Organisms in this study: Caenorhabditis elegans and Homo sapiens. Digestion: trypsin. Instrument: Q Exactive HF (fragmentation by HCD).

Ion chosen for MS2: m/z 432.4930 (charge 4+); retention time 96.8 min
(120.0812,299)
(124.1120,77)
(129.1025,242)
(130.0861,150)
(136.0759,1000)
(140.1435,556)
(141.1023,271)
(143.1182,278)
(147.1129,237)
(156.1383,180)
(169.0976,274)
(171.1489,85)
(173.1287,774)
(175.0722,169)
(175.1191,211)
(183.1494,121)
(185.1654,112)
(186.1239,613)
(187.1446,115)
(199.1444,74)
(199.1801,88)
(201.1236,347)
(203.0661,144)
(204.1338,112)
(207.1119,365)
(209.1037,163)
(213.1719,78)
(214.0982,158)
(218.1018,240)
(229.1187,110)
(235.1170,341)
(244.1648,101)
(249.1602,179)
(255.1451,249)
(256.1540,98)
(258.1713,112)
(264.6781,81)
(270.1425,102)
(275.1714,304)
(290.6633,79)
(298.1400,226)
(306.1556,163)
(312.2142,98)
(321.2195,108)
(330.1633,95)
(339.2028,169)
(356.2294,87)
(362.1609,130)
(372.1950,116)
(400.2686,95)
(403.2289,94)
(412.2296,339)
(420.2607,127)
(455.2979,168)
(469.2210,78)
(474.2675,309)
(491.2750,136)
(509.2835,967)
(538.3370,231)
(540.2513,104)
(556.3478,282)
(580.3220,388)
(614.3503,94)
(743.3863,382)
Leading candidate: GLK(cam)VTLDSLYAPHAGK
Posterior probability: 0.70
Neutral mass: 1725.943 Da
What each peak is: {"129.10": "y(1)-H2O", "130.09": "y(1)-NH3", "136.08": "imm Y", "143.12": "a(2)", "147.11": "y(1)", "186.12": "y(2)-H2O", "204.13": "y(2)", "255.15": "y(5)^2", "275.17": "y(3)", "290.66": "y(6)^2", "306.16": "internal-APH", "330.16": "internal-TLD", "339.20": "b(3)-NH3", "356.23": "b(3)", "372.20": "y(7)^2", "412.23": "y(4)", "455.30": "b(4)", "469.22": "internal-YAPH", "509.28": "y(5)", "538.34": "b(5)-H2O", "556.35": "b(5)", "580.32": "y(6)", "743.39": "y(7)"}